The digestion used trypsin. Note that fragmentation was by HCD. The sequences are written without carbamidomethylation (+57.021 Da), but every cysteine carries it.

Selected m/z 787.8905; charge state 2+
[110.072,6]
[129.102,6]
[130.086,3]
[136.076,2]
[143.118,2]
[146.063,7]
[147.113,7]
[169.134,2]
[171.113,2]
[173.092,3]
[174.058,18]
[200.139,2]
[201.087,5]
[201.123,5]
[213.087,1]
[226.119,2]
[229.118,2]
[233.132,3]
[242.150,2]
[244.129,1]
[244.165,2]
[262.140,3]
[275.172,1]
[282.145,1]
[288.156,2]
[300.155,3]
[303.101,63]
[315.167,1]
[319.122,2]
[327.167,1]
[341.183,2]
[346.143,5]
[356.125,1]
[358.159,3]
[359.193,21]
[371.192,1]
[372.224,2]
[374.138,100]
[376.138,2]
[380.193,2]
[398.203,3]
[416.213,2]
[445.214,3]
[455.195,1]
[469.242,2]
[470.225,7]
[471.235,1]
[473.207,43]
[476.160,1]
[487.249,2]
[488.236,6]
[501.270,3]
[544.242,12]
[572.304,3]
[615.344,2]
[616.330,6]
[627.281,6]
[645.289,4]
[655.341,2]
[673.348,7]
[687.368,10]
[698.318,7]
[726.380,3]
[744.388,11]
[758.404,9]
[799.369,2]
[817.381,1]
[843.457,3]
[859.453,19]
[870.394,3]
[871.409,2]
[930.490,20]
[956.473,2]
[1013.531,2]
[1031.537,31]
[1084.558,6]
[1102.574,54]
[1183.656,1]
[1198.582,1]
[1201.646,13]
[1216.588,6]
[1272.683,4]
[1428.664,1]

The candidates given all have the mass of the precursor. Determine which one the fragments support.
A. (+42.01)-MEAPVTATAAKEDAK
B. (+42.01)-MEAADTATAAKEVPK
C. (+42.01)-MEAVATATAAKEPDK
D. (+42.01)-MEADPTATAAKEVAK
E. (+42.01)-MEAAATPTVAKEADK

It's C: (+42.01)-MEAVATATAAKEPDK. Matched b and y ions stand at 7 for A, 8 for B, 22 for C, 7 for D and 8 for E.

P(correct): 99%
Annotated peaks:
129.102  y1-H2O
130.086  y1-NH3
143.118  internal AV-CO
146.063  a1
147.113  y1
171.113  internal AV
173.092  internal AT
174.058  b1
200.139  internal AK
201.087  internal EA
213.087  internal PD
242.150  internal AVA
244.129  y2-H2O
262.140  y2
282.145  internal EAV-H2O
300.155  internal EAV
303.101  b2
315.167  internal ATAA
341.183  y3-H2O
346.143  a3
356.125  b3-H2O
359.193  y3
371.192  y7-NH3²⁺
372.224  internal TAAK
374.138  b3
445.214  a4
455.195  b4-H2O
470.225  y4-H2O
473.207  b4
488.236  y4
544.242  b5
616.330  y5
627.281  b6-H2O
645.289  b6
687.368  y6
698.318  b7-H2O
758.404  y7
799.369  b8-H2O
817.381  b8
859.453  y8
930.490  y9
1013.531  y10-H2O
1031.537  y10
1084.558  y11-H2O
1102.574  y11
1198.582  b12-H2O
1201.646  y12
1216.588  b12
1272.683  y13
1428.664  b14